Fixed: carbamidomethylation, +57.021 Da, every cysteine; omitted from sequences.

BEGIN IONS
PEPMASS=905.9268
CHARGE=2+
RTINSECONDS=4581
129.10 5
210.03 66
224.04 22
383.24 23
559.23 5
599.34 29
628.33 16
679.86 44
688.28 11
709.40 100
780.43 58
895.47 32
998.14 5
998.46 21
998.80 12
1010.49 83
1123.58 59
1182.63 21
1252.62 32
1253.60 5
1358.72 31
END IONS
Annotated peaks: y1-H2O at 129.10; y3 at 383.24; b5 at 559.23; b6 at 688.28; y7 at 709.40; y8 at 780.43; y9 at 895.47; y10 at 1010.49; y11 at 1123.58; y12 at 1252.62
ID: LSDNEELDDAPASAHVK (fairly confident)
PTMs: none; Elemental formula: C75H119N21O31; Mass error: +0.5 ppm; Intensity explained: 60%; Bonds covered: 7 of 16; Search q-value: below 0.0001; From protein: Dyp-type peroxidase family protein (PP_3248, Q88HV5); Position in protein: 183-199; Observed mass: 1809.839 Da

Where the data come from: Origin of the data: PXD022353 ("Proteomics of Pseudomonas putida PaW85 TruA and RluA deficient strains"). In terms of species, the sample is from Pseudomonas putida KT2440. Sample conditions: strain: PaW85 (KT2440 isogenic); material: whole cells; genotype: rluA deletion; medium: M9 glucose + casamino acids; time: mid-log phase. Enzyme: trypsin. The spectra were recorded on LTQ Orbitrap XL.